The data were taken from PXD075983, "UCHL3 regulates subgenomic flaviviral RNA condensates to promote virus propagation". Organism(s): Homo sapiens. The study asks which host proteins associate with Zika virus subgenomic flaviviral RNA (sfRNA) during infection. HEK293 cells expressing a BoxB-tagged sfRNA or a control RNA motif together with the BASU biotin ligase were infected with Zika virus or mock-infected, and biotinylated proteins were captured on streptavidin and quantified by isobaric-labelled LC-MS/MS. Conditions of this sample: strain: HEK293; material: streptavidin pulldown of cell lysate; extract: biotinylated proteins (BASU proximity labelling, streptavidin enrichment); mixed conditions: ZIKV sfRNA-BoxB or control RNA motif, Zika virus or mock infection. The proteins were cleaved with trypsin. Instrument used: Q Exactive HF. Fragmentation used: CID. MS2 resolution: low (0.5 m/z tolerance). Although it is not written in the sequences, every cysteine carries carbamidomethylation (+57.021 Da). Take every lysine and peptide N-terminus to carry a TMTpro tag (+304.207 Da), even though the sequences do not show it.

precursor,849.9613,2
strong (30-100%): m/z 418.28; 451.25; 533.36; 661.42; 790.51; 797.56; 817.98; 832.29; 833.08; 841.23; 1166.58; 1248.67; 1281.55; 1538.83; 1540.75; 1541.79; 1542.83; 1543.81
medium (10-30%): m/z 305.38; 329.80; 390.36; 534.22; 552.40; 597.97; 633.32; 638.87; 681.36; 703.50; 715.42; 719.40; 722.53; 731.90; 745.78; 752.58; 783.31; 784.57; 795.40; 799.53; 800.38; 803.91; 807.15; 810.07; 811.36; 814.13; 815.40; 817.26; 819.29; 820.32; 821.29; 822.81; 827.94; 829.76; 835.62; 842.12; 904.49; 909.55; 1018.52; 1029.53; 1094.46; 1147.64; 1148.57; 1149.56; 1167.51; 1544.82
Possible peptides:
1) IDQENNETK (0.99)
Explained intensity: 40%; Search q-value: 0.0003; Protein match: Zinc finger protein 250 (ZNF250, P15622); Location: 154-162; Protein's organism: Homo sapiens; Order not fixed by the main ion series: none
Explained peaks:
m/z 451.25: y1
m/z 552.40: y2
m/z 681.36: y3
m/z 795.40: y4
m/z 909.55: y5
m/z 1166.58: y7
m/z 1281.55: y8
m/z 418.28: b1
m/z 533.36: b2
m/z 661.42: b3
m/z 790.51: b4
m/z 904.49: b5
m/z 1018.52: b6
m/z 1147.64: b7
m/z 1248.67: b8
m/z 1149.56: y7-NH3
m/z 390.36: a1
m/z 633.32: a3
m/z 841.23: precursor-H2O²⁺
m/z 534.22: b2 13C
m/z 1167.51: y7 13C